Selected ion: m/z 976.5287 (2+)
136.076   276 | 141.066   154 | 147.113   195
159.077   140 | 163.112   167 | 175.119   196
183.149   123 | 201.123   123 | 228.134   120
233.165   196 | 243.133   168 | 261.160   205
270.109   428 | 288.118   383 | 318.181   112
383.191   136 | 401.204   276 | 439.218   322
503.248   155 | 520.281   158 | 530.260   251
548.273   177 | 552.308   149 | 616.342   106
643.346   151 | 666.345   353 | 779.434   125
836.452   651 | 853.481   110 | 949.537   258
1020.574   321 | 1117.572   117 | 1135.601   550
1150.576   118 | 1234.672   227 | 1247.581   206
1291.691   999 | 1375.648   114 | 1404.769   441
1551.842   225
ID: GTELFLGVDALGLNIYEK
ID confidence: good, 90%
Formula: C90H142N20O28
Precursor mass error: +6.5 ppm
Explained intensity: 84%
Backbone bonds with an ion: 15 of 17
Protein: FERM domain-containing protein (PMEA_00008696, A0AAU9WPV4)
Residues: 211-228
Measured neutral mass: 1951.043 Da
Assignments: y1+ = 147.11 | y3+ = 439.22 | y4+ = 552.31 | y5+ = 666.35 | y6+ = 779.43 | y7+ = 836.45 | y8+ = 949.54 | y9+ = 1020.57 | y10+ = 1135.60 | y11+ = 1234.67 | y12+ = 1291.69 | y13+ = 1404.77 | y14+ = 1551.84 | b2+ = 159.08 | b3+ = 288.12 | b4+ = 401.20 | b5+ = 548.27 | b2-H2O+ = 141.07 | b3-H2O+ = 270.11 | b4-H2O+ = 383.19 | b5-H2O+ = 530.26 | b6-H2O+ = 643.35 | a5+ = 520.28 | internal LN = 228.13 | internal LF-CO = 233.17 | internal EL = 243.13 | internal LF = 261.16 | internal FLG = 318.18 | imm. Y = 136.08

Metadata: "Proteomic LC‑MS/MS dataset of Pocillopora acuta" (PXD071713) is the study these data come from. Source species: Pocillopora acuta. The protein sample was treated with trypsin for digestion. Tandem mass spectra were obtained on Q Exactive HF by means of HCD fragmentation.